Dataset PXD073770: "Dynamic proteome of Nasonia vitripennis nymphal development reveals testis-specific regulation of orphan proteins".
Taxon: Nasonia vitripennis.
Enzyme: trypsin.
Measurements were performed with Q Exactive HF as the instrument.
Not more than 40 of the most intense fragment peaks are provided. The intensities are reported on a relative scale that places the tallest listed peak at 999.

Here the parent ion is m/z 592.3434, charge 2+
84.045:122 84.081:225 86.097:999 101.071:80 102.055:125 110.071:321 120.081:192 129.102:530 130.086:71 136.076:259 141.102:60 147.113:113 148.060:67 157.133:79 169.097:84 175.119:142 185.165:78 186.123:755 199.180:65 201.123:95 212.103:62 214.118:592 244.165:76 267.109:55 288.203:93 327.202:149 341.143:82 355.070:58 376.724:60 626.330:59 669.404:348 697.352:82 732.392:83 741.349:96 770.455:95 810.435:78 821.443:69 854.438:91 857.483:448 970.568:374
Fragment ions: Imm-L/I 86.10, a2 186.12, b2 214.12, y8 857.48, y9 970.57, y6 669.40, b3 327.20, y1 175.12, y7 770.46, internal IS 201.12, y2 288.20, y7-H2O^2 376.72
Call: NVISTPIGNIR
Match confidence: very strong
Modified residues: none
Chemical formula: C51H90N16O16
Calculated monoisotopic mass: 1182.6721 Da
Precursor error: +0.1 ppm
Matched intensity: 55%
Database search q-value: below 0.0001
Residues whose order the peaks leave open: N1-V2, P6-N9